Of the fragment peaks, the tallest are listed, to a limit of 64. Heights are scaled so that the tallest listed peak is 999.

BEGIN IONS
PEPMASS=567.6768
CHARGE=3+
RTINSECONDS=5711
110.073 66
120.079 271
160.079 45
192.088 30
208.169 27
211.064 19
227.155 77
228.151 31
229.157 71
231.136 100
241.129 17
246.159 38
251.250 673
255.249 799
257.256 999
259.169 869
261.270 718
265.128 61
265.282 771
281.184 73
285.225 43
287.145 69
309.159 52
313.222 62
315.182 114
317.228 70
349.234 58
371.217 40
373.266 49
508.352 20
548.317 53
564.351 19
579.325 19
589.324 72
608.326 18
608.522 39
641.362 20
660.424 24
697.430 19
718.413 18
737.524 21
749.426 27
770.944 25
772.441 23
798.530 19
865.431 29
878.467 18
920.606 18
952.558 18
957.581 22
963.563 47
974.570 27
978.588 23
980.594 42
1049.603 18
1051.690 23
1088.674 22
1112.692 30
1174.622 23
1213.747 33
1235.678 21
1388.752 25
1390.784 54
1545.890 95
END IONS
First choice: [+304.2071]-K[+304.2071]VFETLEAR
P(correct): 0.90
Theoretical neutral mass: 1700.0118 Da
Intensity explained: 7%
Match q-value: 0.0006
Precursor neutral mass: 1700.009 Da
Order not fixed by the main ion series: F3-E4, L6-E7, A8-R9
Fragment assignments: {"immonium F": 120.08, "y5": 589.32, "y2": 246.16, "b5": 1213.75, "b4": 1112.69, "y7": 865.43, "b1": 737.52}

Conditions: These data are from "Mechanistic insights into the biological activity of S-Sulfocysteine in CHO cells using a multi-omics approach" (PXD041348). The sample was obtained from Cricetulus griseus. Sample conditions: run type: fraction series; strain: CHO-K1 GS; material: cells; extract: tryptic peptides, high pH reversed-phase fraction; fraction: fraction 3. Enzyme used for proteolysis: trypsin. Spectrometer: timsTOF Pro.